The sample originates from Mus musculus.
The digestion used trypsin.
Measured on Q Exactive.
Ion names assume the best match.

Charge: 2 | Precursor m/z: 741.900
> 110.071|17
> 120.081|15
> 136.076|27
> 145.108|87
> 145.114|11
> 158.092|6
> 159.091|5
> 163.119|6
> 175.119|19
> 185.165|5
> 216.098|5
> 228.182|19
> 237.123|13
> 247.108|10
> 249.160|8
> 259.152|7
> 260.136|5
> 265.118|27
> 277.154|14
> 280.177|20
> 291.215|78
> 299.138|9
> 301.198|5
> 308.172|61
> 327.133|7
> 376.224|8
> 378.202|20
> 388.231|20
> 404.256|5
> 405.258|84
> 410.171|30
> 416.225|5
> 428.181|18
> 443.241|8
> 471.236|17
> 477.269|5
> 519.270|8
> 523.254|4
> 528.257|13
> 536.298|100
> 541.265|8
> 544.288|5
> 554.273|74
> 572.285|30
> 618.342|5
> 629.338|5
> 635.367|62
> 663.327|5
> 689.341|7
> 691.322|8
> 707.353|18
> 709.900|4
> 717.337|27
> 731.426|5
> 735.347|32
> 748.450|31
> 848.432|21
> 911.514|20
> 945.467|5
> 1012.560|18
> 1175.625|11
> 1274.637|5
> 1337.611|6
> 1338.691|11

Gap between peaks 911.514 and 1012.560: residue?
Here the gap is 101.046, a match for threonine (T) with its residue mass of 101.048.

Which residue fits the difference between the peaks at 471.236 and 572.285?
The match is threonine (T): gap 101.049, residue mass 101.048.

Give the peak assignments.
136.076 [imm. Y]; 145.108 [intact tag]; 237.123 [internal-YT-CO]; 247.108 [internal-YT-H2O]; 249.160 [internal-YL-CO]; 265.118 [internal-YT]; 277.154 [internal-YL]; 280.177 [a1]; 291.215 [y1]; 308.172 [b1]; 376.224 [internal-YLV]; 378.202 [internal-TYL]; 388.231 [y2-NH3]; 405.258 [y2]; 410.171 [internal-YTY-H2O]; 428.181 [internal-YTY]; 443.241 [a2]; 471.236 [b2]; 477.269 [internal-TYLV]; 519.270 [y3-NH3]; 536.298 [y3]; 541.265 [internal-YTYL]; 544.288 [a3]; 554.273 [b3-H2O]; 572.285 [b3]; 618.342 [y4-NH3]; 635.367 [y4]; 707.353 [a4]; 717.337 [b4-H2O]; 731.426 [y5-NH3]; 735.347 [b4]; 748.450 [y5]; 848.432 [b5]; 911.514 [y6]; 1012.560 [y7]; 1175.625 [y8]

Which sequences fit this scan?
[iTRAQ4plex]-YYTYLVMNK[iTRAQ4plex], 99%

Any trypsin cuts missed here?
No site was missed.